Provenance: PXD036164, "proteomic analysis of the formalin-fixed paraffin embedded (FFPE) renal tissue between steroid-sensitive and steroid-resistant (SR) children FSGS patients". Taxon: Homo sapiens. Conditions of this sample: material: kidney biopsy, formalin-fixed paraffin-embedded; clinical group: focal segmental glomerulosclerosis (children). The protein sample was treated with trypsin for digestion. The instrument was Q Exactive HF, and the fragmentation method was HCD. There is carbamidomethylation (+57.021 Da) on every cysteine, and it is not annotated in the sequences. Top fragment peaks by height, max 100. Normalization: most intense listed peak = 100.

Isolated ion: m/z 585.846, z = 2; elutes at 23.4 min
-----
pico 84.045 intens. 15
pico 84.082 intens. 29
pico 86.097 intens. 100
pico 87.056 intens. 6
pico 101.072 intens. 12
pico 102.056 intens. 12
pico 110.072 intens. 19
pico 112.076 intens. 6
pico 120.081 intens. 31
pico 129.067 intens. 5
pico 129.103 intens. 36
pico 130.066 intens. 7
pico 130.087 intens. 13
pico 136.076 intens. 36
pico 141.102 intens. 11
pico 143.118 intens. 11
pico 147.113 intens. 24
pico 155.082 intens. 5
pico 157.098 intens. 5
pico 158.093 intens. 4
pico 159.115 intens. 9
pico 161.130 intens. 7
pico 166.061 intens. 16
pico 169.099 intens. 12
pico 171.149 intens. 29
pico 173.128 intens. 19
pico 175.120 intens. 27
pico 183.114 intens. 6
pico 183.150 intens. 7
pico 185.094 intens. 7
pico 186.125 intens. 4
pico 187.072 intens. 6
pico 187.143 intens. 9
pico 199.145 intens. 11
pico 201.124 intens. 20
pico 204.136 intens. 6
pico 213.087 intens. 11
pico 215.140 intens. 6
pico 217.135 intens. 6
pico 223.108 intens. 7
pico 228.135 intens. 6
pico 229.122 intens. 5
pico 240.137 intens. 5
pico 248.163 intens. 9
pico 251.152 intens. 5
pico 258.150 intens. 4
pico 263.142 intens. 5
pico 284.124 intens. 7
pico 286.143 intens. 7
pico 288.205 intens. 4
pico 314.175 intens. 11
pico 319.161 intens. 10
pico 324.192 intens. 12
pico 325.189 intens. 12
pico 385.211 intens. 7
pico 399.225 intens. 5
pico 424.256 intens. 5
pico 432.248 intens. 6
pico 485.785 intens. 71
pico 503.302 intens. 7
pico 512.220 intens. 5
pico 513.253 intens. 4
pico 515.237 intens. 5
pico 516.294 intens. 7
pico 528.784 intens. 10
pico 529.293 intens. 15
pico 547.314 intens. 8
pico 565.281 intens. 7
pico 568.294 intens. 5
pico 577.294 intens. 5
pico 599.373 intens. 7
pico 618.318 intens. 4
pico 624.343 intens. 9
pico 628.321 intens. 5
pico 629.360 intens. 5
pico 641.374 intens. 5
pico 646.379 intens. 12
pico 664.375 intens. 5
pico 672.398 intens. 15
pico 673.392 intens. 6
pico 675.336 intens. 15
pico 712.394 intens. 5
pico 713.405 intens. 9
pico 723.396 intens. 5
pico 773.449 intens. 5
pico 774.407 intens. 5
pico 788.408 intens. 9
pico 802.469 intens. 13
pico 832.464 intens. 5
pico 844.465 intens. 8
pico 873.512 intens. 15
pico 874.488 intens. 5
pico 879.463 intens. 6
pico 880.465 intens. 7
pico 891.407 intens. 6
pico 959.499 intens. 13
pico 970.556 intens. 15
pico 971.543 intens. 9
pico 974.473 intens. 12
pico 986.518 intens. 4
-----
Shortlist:
* ISPAK[Formyl]VAEVTK (90%)
Chemical formula: C52H91N13O17 | Bond coverage: 8 of 10 | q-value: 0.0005 | Source protein: Hydroxymethylglutaryl-CoA lyase, mitochondrial (HMGCL, P35914) | Protein positions: 180-190 | Neutral mass: 1169.677 Da
Peak assignments:
ion	m/z
y1	147.113
y2	248.163
y5	547.314
y6	646.379
y7	802.469
y8	873.512
y9	970.556
y9²⁺	485.785
y10²⁺	529.293
b2	201.124
y1-H2O	129.103
y1-NH3	130.087
y6-NH3	629.360
b2-H2O	183.114
a2	173.128
PAK[Formyl] internal	325.189
VAEV internal	399.225
PAK[Formyl]V internal	424.256
imm(E-H2O)	84.045
imm(K-NH3)	84.082
imm(L/I)	86.097
imm(E)	102.056